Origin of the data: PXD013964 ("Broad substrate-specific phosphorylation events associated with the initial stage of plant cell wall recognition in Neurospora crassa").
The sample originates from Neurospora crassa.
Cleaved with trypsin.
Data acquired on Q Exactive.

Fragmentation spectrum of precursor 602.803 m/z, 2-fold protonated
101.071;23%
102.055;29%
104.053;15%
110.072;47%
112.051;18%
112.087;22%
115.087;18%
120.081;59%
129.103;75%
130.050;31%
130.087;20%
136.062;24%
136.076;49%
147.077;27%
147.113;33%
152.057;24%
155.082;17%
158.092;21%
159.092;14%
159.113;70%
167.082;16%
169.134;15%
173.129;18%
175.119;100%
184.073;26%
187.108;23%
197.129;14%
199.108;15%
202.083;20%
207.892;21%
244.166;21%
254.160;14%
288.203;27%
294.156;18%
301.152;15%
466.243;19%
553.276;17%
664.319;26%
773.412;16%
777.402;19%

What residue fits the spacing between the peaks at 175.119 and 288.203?
That is a gap of 113.084, so it matches leucine or isoleucine (L/I) (residue mass 113.084).

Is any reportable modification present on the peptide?
No modifications to list.

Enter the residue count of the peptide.
Residues: 10.

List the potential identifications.
SVNMQIDEIR
How sure: 0.99

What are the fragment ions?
{"101.07": "imm. Q", "102.06": "imm. E", "104.05": "imm. M", "112.09": "imm. R-NH3", "158.09": "y1-NH3", "159.11": "a2", "175.12": "y1", "187.11": "b2", "288.20": "y2", "301.15": "b3", "773.41": "y6"}

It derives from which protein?
Hexose transporter HXT13 (NCU01633, Q1K4S3), residues 254 to 263.

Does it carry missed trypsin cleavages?
There are none.

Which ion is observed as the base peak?
The ion y1 gives the peak at m/z 175.119; it corresponds to the last residue (R), charge 1+.